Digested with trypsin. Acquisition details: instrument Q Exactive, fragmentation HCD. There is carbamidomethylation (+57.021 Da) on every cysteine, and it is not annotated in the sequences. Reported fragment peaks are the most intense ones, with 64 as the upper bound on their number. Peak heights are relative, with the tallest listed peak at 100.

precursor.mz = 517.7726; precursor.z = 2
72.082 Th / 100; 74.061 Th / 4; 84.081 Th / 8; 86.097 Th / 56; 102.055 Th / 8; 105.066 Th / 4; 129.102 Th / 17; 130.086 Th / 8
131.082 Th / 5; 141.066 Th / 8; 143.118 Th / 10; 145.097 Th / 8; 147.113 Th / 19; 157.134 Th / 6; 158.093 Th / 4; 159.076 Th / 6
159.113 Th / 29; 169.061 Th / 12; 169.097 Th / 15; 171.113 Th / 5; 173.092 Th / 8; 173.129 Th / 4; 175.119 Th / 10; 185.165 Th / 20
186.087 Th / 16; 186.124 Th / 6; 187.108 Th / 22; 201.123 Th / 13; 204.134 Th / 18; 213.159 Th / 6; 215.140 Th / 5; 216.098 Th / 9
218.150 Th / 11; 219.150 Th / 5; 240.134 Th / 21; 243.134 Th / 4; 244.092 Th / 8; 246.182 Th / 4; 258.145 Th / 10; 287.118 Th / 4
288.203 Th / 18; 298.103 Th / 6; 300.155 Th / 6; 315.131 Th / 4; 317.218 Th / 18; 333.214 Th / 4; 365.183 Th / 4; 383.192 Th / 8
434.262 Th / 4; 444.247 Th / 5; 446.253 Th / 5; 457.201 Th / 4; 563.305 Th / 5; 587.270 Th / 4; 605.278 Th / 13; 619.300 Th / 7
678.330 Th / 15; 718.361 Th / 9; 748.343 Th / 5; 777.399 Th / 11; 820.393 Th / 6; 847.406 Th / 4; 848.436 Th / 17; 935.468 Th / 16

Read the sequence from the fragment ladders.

Precursor neutral mass is 1033.531 Da (m/z 517.7726, charge state 2+).

Reading from the C-terminal end, the y series starts at water plus a proton (19.018):
y1 147.113: +128.095 = K
y2 246.182: +99.069 = V
y3 333.214: +87.032 = S
y4 434.262: +101.048 = T
y5 563.305: +129.043 = E
y6 678.330: +115.025 = D
y7 777.399: +99.069 = V
y8 848.436: +71.037 = A
y9 935.468: +87.032 = S
Beyond the last y ion, up to the whole peptide (MH+): 99.07 = V

b series (read from the N-terminus; start 1.007, a proton):
b2 187.108: +186.101 = a gap, perhaps S + V
b3 258.145: +71.037 = A

Result: VSAVDETSVK, 1033.529 Da (calculated).

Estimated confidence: very high
Peak labels:
| m/z | ion |
|---|---|
| 72.082 | V immonium |
| 159.113 | a_2 |
| 187.108 | b_2 |
| 240.134 | b_3-H2O |
| 147.113 | y_1 |
| 848.436 | y_8 |
| 129.102 | y_1-H2O |
| 935.468 | y_9 |
| 678.330 | y_6 |
| 169.097 | b_2-H2O |
| 777.399 | y_7 |
| 143.118 | int(AV-CO) |
| 258.145 | b_3 |
| 102.055 | E immonium |
| 84.081 | K-NH3 immonium |
| 130.086 | y_1-NH3 |
| 141.066 | int(SA-H2O) |
| 159.076 | int(SA) |
| 171.113 | int(AV) |
| 131.082 | int(SA-CO) |
| 563.305 | y_5 |
| 333.214 | y_3 |
| 434.262 | y_4 |
| 74.061 | T immonium |
| 246.182 | y_2 |
Likely interfering peptide: ANELEEEAK (2+, m/z 516.75): b_2 186.087, y_2 218.150, b_3 315.131, y_5 605.278, y_6 718.361, y_7 847.406